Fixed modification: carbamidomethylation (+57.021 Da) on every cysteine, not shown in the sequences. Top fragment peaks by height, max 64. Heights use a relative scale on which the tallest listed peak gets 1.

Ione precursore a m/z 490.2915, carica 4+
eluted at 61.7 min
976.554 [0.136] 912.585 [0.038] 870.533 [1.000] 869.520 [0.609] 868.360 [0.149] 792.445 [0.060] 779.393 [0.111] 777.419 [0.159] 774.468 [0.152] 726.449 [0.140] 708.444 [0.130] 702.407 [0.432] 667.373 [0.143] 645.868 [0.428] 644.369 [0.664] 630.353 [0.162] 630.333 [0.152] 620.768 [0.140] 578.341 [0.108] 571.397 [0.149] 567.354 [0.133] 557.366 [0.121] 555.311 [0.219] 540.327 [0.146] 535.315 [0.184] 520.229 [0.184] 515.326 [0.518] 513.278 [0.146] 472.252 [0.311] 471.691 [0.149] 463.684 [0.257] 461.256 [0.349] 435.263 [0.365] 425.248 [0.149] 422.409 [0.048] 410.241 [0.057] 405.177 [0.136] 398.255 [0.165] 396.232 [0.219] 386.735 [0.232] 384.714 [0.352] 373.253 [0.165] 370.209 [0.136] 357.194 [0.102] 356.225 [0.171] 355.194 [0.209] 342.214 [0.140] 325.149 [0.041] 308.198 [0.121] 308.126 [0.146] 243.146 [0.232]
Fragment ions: int(KNV) at 342.214; int(PKE) at 355.194; b3 at 356.225; y6++ at 386.735; y7++ at 435.263; y4 at 515.326; y9++ at 535.315; y5 at 644.369; b7-H2O at 708.444; b7 at 726.449; y7 at 869.520; b9 at 976.554
Proposed peptide: LKNVTLGYSLPKELVQR
ID confidence: confident, 99%
Monoisotopic mass: 1957.1360 Da | Precursor mass error: +0.4 ppm | Matched intensity: 32% | Bond coverage: 8 of 16 | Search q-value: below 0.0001 | Taxon: Flavobacterium johnsoniae | Observed mass: 1957.137 Da | Stretches of unproven order: L1-N3, V4-G7, L14-R17

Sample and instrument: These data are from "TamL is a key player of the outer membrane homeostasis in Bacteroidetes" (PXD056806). Species: Flavobacterium johnsoniae. Conditions of this sample: medium: CYE medium. Enzymatic digestion was performed using trypsin. Instrument for these spectra: timsTOF Pro.